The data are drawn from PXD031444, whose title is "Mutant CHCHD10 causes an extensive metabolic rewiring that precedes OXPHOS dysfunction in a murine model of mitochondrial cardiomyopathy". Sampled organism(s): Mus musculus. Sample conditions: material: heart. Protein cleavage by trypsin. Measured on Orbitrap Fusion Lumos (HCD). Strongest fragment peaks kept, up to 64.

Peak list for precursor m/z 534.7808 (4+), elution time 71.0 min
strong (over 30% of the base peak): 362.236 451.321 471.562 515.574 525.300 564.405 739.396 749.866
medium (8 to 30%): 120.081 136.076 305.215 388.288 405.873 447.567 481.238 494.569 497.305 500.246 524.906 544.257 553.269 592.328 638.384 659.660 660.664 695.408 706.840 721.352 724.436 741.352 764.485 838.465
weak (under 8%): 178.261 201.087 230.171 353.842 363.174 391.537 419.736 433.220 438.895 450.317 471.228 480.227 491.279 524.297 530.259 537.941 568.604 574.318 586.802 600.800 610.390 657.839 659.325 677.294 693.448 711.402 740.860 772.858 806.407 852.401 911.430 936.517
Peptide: (+304.21)-GYLGPEQLPDC(+57.02)LK(+304.21) and a calcium ion in place of two protons (+37.947 Da), position not fixed by the fragments (fairly high)
Protein's organism: Mus musculus; Observed mass: 2135.094 Da
Peak assignments: 136.076 (imm Y); 305.215 (whole tag); 362.236 (b1); 451.321 (y1); 497.305 (a2); 525.300 (b2); 564.405 (y2); 610.390 (a3); 638.384 (b3); 695.408 (b4); 721.352 (y9^2); 724.436 (y3); 740.860 (y10-H2O^2); 741.352 (y10-NH3^2); 749.866 (y10^2); 806.407 (y11^2); 936.517 (y5)